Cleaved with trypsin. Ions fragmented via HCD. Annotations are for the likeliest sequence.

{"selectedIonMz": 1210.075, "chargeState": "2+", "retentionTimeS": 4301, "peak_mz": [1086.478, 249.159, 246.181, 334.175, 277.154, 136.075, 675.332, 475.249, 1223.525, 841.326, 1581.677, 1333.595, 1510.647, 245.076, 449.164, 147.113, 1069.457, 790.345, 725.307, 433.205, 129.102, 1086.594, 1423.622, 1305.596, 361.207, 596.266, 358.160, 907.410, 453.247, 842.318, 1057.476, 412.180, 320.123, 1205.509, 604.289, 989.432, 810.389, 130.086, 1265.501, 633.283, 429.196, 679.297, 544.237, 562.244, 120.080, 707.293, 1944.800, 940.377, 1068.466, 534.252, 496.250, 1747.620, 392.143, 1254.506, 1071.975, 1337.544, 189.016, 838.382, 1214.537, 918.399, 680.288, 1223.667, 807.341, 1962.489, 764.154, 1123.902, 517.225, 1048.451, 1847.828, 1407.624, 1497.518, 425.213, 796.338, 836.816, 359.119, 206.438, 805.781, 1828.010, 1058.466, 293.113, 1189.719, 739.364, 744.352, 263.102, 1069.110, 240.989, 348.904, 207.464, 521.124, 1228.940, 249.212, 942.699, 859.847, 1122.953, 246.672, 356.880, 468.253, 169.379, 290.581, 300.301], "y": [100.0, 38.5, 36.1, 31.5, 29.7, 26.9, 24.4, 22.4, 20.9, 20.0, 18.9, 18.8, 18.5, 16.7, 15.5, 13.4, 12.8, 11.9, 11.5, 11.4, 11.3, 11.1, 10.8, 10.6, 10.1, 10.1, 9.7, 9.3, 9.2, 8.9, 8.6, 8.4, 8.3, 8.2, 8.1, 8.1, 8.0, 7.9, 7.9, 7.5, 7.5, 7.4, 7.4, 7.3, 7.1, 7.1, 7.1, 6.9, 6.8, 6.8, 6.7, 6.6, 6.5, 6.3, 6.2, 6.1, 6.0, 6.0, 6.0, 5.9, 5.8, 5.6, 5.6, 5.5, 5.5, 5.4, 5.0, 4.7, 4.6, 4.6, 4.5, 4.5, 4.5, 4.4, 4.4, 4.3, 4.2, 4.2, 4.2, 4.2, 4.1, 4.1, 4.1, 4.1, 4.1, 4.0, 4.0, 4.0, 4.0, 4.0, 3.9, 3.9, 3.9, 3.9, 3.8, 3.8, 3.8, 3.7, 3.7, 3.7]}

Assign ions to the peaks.
y_1 (147.11); y_2 (246.18); y_3 (361.21); y_4 (475.25); y_5 (604.29); y_6 (675.33); y_7 (790.35); y_8 (918.40); b_2 (277.15); b_3 (334.18); b_5 (596.27); b_6 (725.31); b_7 (838.38); y_1-H2O (129.10); y_1-NH3 (130.09); b_6-H2O (707.29); a_2 (249.16); int(GFD) (320.12); int(DEL) (358.16); int(END) (359.12); int(FDE) (392.14); int(PAQD) (412.18); int(SSLH) (425.21); int(DELA) (429.20); int(LGFD) (433.21); int(GFDE) (449.16); imm F (120.08); imm Y (136.08)

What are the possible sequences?
YLGFDELASSLHPAQDAENDVK 0.99

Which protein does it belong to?
Probable ATP-dependent RNA helicase DDX60 (DDX60, Q8IY21), residues 701 to 722.

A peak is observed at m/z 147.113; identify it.
m/z 147.113 is labelled y_1, which refers to the last residue (K), charge 1+.

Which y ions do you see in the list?
y1, y2, y3, y4, y5, y6, y7 and y8.